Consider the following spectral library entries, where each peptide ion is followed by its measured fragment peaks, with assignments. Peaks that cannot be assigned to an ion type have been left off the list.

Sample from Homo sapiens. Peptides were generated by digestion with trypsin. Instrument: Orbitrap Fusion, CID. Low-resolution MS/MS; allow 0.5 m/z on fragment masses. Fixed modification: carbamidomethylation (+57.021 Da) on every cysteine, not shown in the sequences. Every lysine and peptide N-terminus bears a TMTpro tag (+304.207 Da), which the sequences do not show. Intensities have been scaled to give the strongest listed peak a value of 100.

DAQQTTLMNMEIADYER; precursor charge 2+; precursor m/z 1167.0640
420.26[57] b1,
467.14[41] y3,
591.31[38] a3,
619.34[43] b3,
747.43[26] b4,
766.41[38] y6,
848.60[29] b5,
931.56[45] b6-H2O,
949.48[55] b6,
1026.46[37] y8,
1044.71[100] b7-H2O,
1062.60[65] b7,
1140.63[80] y9,
1158.26[39] precursor-H2O(2+),
1193.65[51] b8,
1271.55[88] y10,
1272.45[49] y10 13C,
1307.75[49] b9,
1384.69[53] y11,
1485.74[53] y12,
1586.86[63] y13,
1714.85[42] y14,
1866.95[49] b14,
1913.92[77] y16,
1914.85[40] y16 13C
Match probability: 99%

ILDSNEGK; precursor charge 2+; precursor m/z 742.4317
390.37[16] a1,
418.34[44] b1,
419.17[9] b1 13C,
451.30[17] y1,
508.34[37] y2,
509.24[8] y2 13C,
531.41[19] b2,
532.32[8] b2 13C,
637.52[16] y3,
646.46[96] b3,
647.41[27] b3 13C,
733.65[84] precursor-H2O(2+),
734.39[22] y4-NH3,
751.31[7] y4,
838.50[100] y5,
839.48[29] y5 13C,
847.54[14] b5,
953.52[26] y6,
954.68[9] y6 13C,
976.55[25] b6,
977.50[13] b6 13C,
1066.58[49] y7,
1067.68[24] y7 13C
Match probability: 99%

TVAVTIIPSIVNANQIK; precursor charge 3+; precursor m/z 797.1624
445.41[9] b6(2+),
451.35[54] y1,
452.32[5] y1 13C,
501.83[16] b7(2+),
564.44[22] y2,
565.52[4] y2 13C,
641.60[18] b10-H2O(2+),
692.48[6] y3,
694.72[25] y10(2+),
700.19[16] b11(2+),
751.24[3] y11(2+),
758.55[6] b5-H2O,
776.55[7] b5,
806.55[11] y4,
877.56[10] y5,
889.63[12] b6,
890.56[7] b6 13C,
913.77[33] b15(2+),
970.35[100] b16(2+),
991.62[11] y6,
1002.70[45] b7,
1003.70[20] b7 13C,
1090.76[9] y7,
1091.57[3] y7 13C,
1387.96[10] y10,
1388.96[5] y10 13C
Match probability: 99%